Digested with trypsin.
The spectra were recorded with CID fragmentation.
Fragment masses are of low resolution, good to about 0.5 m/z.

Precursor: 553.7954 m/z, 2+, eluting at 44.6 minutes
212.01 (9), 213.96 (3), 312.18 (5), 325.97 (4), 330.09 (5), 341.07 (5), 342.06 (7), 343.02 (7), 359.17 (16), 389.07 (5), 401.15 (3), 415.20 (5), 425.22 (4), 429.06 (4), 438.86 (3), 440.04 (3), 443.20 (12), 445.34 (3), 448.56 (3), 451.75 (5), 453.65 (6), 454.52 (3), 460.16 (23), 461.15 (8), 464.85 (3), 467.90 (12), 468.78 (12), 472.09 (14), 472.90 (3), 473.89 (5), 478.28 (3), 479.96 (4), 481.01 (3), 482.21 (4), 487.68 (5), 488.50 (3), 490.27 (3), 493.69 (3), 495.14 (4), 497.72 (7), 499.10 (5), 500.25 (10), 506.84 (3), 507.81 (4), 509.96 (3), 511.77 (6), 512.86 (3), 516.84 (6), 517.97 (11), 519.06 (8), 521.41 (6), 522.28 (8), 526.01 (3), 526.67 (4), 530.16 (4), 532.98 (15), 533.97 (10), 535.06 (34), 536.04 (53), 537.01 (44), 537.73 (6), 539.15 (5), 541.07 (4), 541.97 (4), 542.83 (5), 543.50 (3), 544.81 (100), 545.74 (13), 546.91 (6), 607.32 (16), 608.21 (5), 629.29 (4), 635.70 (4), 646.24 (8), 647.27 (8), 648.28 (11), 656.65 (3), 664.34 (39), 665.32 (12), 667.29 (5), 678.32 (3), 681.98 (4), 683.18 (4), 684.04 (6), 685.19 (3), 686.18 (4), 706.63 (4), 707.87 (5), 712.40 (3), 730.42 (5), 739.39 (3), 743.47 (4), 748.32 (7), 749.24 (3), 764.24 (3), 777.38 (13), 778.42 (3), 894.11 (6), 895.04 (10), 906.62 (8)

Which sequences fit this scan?
LSELGFTPSR
Probability: 0.99

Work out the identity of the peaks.
312.18: b3-H2O, 330.09: b3, 359.17: y3, 415.20: a4, 425.22: b4-H2O, 443.20: b4, 460.16: y4, 461.15: y4 M+1, 482.21: b5-H2O, 500.25: b5, 544.81: precursor-H2O 2+, 607.32: y5, 608.21: y5 M+1, 629.29: b6-H2O, 664.34: y6, 665.32: y6 M+1, 730.42: b7-H2O, 748.32: b7, 749.24: b7 M+1, 777.38: y7, 778.42: y7 M+1